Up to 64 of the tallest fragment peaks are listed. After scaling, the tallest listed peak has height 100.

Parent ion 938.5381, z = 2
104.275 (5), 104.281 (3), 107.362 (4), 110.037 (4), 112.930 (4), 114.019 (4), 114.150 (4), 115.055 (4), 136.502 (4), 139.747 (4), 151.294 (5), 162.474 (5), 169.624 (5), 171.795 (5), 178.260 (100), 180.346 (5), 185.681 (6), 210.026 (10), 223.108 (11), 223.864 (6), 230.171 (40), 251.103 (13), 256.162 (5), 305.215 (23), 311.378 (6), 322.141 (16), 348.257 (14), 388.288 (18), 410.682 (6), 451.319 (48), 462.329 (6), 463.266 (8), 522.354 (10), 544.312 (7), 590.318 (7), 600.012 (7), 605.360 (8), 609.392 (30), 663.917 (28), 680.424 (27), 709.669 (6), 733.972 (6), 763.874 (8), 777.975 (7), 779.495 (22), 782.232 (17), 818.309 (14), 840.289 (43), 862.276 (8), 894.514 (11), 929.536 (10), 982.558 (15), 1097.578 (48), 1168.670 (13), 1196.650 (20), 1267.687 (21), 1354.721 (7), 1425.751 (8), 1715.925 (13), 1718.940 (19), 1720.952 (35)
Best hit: SYALDK[+304.2071]DVASAK[+304.2071] (confidence 99%)
Mods: a TMTpro tag on K6 and a TMTpro tag on K12
Calculated mass: 1875.0599 Da
Backbone bonds with an ion: 9 of 11
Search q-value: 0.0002
Protein: Leucine-rich PPR motif-containing protein, mitochondrial (Lrpprc, Q6PB66)
Position in protein: 1325-1336
Precursor neutral mass: 1875.062 Da
Order not shown by the fragments: S1-Y2, L4-D5
Peaks accounted for: {"223.108": "a2", "251.103": "b2", "305.215": "tag ion", "322.141": "b3", "451.319": "y1", "522.354": "y2", "590.318": "b8-NH3++", "609.392": "y3", "663.917": "y7++", "680.424": "y4", "777.975": "y9++", "779.495": "y5", "894.514": "y6", "929.536": "precursor-H2O++", "982.558": "b6", "1097.578": "b7", "1196.650": "b8", "1267.687": "b9", "1354.721": "b10", "1425.751": "b11"}

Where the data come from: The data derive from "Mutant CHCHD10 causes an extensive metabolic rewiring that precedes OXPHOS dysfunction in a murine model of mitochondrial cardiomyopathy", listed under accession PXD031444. The sample comes from Mus musculus. Sample details: material: heart. The protease here was trypsin. Instrument: Orbitrap Fusion Lumos (fragmentation by HCD).